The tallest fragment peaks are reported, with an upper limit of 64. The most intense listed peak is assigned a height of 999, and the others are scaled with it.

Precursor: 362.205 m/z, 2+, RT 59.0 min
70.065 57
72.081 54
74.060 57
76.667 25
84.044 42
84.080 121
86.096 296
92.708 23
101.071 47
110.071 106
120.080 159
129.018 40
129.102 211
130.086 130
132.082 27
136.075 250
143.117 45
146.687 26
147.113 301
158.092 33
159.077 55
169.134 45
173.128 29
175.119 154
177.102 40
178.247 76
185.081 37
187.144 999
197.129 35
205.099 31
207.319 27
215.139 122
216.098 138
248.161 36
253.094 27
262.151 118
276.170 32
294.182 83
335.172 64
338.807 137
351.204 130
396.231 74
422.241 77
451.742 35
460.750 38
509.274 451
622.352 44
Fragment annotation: {"147.113": "y1", "294.182": "y2", "351.204": "y3", "422.241": "y4", "509.274": "y5", "622.352": "y6", "215.139": "b2", "129.102": "y1-H2O", "130.086": "y1-NH3", "276.170": "y2-H2O", "197.129": "b2-H2O", "74.060": "a1", "187.144": "a2", "159.077": "internal SA", "177.102": "internal GF-CO", "205.099": "internal GF", "216.098": "internal SAG", "84.080": "K-NH3 immonium", "86.096": "L/I immonium", "120.080": "F immonium"}
Likeliest peptide: TISAGFK
Reliability: near certain
Intensity explained: 68%; Cleavages seen: 6 of 6; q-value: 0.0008; Stretches of unproven order: none

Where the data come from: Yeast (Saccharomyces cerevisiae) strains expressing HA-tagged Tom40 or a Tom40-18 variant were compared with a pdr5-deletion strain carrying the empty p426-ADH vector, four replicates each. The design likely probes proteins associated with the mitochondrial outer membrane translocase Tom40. For digestion, trypsin was used. Fragmentation mode: HCD.